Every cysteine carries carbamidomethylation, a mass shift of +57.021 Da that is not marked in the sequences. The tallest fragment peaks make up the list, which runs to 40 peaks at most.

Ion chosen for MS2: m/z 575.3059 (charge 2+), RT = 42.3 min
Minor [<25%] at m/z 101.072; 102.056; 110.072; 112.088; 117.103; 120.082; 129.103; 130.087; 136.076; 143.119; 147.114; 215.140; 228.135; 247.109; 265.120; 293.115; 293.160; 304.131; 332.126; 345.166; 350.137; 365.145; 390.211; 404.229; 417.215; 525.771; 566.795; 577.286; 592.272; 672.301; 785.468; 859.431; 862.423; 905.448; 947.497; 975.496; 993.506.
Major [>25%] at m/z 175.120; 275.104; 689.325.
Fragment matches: [(175.120, "y(1)"), (785.468, "y(6)"), (525.771, "y(8)²⁺"), (228.135, "b(2)"), (365.145, "b(3)"), (975.496, "b(8)"), (905.448, "y(7)-NH3"), (947.497, "a(8)"), (566.795, "parent-NH3²⁺"), (101.072, "imm Q"), (112.088, "imm R-NH3")]
Peptide: VQDQIQQLR and a sodium ion in place of a proton (+21.982 Da), position not fixed by the fragments
Assignment confidence: 0.90
Organism: Candida albicans | Neutral mass: 1148.597 Da

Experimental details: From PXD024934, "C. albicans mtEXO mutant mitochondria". The sample comes from Candida albicans. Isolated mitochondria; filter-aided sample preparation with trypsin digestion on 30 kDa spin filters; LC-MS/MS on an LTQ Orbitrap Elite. Sample conditions: material: isolated mitochondria; extract: FASP trypsin digest. The digesting enzyme was trypsin. Peptides were fragmented with HCD and the spectra were recorded on LTQ Orbitrap Elite.